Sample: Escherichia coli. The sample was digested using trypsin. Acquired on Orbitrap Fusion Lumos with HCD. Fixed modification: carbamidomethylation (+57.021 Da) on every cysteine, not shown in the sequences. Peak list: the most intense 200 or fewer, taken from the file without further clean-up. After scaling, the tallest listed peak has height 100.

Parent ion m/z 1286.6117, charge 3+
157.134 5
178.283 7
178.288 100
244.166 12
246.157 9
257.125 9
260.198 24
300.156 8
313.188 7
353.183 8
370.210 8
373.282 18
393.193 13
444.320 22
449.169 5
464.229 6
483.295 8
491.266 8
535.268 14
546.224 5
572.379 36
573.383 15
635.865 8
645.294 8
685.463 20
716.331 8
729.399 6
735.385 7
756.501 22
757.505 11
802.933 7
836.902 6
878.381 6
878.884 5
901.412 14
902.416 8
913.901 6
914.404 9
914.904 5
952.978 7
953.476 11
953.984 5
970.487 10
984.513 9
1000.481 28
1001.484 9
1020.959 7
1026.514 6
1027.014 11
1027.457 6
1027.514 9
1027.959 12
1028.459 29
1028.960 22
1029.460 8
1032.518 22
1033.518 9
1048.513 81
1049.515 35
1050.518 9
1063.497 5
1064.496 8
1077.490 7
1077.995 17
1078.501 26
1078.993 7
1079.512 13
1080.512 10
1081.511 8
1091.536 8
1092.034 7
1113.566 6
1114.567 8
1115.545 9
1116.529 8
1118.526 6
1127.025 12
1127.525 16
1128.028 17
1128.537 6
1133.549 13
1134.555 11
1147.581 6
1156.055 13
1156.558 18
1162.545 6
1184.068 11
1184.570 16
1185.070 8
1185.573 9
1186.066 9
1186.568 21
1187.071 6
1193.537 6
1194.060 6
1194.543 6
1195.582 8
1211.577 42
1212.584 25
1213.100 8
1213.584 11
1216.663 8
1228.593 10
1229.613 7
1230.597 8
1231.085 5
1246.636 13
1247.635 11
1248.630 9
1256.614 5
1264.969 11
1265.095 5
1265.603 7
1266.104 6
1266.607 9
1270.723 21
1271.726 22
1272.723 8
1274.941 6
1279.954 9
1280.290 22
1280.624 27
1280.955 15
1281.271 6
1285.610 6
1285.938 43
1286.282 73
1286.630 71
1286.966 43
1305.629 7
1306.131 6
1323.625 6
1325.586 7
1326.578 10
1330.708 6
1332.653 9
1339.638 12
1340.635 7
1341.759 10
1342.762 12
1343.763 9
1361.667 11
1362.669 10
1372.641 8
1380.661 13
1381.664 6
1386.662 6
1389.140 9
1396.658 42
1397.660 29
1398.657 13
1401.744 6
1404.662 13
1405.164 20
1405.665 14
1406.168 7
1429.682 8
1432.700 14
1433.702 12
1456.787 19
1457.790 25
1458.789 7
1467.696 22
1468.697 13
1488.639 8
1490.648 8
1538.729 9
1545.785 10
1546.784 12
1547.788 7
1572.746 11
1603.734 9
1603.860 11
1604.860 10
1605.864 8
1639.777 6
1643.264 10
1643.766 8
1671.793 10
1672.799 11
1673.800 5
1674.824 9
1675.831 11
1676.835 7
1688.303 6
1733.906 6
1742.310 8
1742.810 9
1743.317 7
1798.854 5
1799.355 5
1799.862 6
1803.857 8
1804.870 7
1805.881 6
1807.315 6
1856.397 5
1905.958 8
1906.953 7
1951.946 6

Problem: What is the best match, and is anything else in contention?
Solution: AEVMDVANAVLDGTDAVM[Oxidation]LSAETAAGQYPSETVAAM[Oxidation]AR
Certainty: 99%

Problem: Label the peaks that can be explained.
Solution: 246.157 [y2]; 393.193 [y3]; 464.229 [y4]; 535.268 [y5]; 735.385 [y7]; 1048.513 [y10]; 1211.577 [y11]; 1339.638 [y12]; 1396.658 [y13]; 1467.696 [y14]; 1538.729 [y15]; 1639.777 [y16]; 300.156 [b3]; 546.224 [b5]; 645.294 [b6]; 716.331 [b7]; 901.412 [b9]; 1000.481 [b10]; 1113.566 [b11]; 1228.593 [b12]; 1386.662 [b14]; 1671.793 [b17]; 984.513 [y10-CH4SO]; 1147.581 [y11-CH4SO]; 1332.653 [y13-CH4SO]; 257.125 [internal ANA]; 902.416 [b9 M+1]; 1001.484 [b10 M+1]; 1049.515 [y10 M+1]; 1050.518 [y10 M+2]; 1114.567 [b11 M+1]; 1212.584 [y11 M+1]; 1213.584 [y11 M+2]; 1340.635 [y12 M+1]; 1397.660 [y13 M+1]; 1398.657 [y13 M+2]; 1468.697 [y14 M+1]; 1672.799 [b17 M+1]; 1673.800 [b17 M+2]

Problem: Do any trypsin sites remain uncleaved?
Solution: None present.

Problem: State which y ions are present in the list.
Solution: y2, y3, y4, y5, y7, y10, y11, y12, y13, y14, y15 and y16.